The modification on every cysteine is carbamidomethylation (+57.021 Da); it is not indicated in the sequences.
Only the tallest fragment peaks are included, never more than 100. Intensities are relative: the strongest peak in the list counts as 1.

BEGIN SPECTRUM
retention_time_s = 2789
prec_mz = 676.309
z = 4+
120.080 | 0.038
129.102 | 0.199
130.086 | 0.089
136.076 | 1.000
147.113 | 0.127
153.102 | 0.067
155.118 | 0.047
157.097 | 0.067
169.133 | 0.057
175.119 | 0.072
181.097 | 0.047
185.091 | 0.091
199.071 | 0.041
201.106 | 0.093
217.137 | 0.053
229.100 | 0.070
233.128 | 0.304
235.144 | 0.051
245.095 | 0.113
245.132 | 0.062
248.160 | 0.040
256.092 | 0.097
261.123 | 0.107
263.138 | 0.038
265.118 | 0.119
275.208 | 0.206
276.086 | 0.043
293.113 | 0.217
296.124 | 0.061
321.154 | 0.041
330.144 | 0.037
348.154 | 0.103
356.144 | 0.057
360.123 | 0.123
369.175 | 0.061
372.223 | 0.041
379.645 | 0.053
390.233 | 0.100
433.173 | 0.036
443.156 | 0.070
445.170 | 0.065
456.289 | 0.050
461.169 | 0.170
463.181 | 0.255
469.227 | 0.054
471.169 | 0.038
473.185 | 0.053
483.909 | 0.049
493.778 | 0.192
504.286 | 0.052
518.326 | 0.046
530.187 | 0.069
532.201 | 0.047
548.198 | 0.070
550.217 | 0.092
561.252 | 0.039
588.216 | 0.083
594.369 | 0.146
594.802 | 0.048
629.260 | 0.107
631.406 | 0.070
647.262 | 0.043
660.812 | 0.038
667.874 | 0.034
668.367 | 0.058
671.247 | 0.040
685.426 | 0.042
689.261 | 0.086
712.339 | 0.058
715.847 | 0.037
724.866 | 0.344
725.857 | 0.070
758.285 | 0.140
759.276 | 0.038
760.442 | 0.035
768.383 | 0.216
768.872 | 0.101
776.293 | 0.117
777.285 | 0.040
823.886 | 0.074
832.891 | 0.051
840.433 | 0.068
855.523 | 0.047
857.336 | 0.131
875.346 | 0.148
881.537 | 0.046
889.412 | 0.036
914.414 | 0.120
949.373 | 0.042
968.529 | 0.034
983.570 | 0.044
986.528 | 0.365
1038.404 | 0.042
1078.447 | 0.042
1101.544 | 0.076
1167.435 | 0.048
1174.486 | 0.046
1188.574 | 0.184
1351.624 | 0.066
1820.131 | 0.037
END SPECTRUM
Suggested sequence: PMPM[Oxidation]DTSVYESPYSDPEELKDKK (confidence 0.55) or PM[Oxidation]PMDTSVYESPYSDPEELKDKK (confidence 0.45)
The fragments leave the site open.
Source protein: Tyrosine-protein kinase ZAP-70 (ZAP70, P43403) | Position in protein: 307-329
Peak assignments (first sequence): 129.102 y1-H2O, 130.086 y1-NH3, 136.076 immonium Y, 147.113 y1, 201.106 a2, 229.100 b2, 275.208 y2, 330.144 int. SPY-H2O, 348.154 int. SPY, 356.144 int. PEE, 360.123 int. PM[Oxidation]D, 372.223 y3-H2O, 390.233 y3, 461.169 int. PM[Oxidation]DT, 463.181 int. PYSD, 469.227 int. PEEL, 471.169 int. DPEE, 473.185 b4, 493.778 y8^2+, 518.326 y4, 548.198 int. PM[Oxidation]DTS, 588.216 b5, 594.802 y10^2+, 631.406 y5, 671.247 b6-H2O, 689.261 b6, 715.847 y12-H2O^2+, 724.866 y12^2+, 758.285 b7-H2O, 760.442 y6, 768.383 y13^2+, 776.293 b7, 823.886 y14-H2O^2+, 832.891 y14^2+, 968.529 y8-H2O

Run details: The analysed material came from Homo sapiens. Experimental condition: clinical group: histologically normal; time: adult; material: CD8+ T cells; extract: basic reversed-phase peptide fractionation; method: basic reversed-phase fractionation, LTQ Orbitrap Elite; fraction: 06. Proteins were digested with trypsin. The fragmentation method was HCD.